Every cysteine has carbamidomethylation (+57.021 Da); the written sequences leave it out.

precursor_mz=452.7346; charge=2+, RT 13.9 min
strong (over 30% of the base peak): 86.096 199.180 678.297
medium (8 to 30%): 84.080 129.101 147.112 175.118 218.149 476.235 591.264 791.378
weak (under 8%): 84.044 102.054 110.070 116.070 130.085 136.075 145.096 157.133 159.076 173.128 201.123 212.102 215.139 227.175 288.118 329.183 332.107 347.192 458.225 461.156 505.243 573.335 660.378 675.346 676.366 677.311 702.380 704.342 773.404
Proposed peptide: IISN(deam)EEAK (confident)
Modified residues: deamidation on N4
Calculated monoisotopic mass: 903.4549 Da
Error: -0.3 ppm
Matched intensity: 80%
Bond coverage: 7 of 7
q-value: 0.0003
From protein: NAD(P)-binding domain-containing protein (KIW84_075688, A0A9D4ZZT6)
Residues: 157-164
Measured neutral mass: 903.455 Da
Matched peaks:
* 84.044 = immonium E-H2O
* 84.080 = immonium K-NH3
* 86.096 = immonium L/I
* 102.054 = immonium E
* 129.101 = y1-H2O
* 130.085 = y1-NH3
* 147.112 = y1
* 199.180 = a2
* 201.123 = y2-NH3
* 218.149 = y2
* 227.175 = b2
* 329.183 = y3-H2O
* 332.107 = internal SN(deam)E
* 347.192 = y3
* 458.225 = y4-H2O
* 476.235 = y4
* 591.264 = y5
* 678.297 = y6
* 791.378 = y7

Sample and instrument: organism=Lathyrus oleraceus. Experimental condition: material: chloroplast membrane fraction; extract: sucrose gradient membrane fraction, in-gel tryptic digest. Peptides were produced with trypsin as the protease. Which instrument? Orbitrap Eclipse.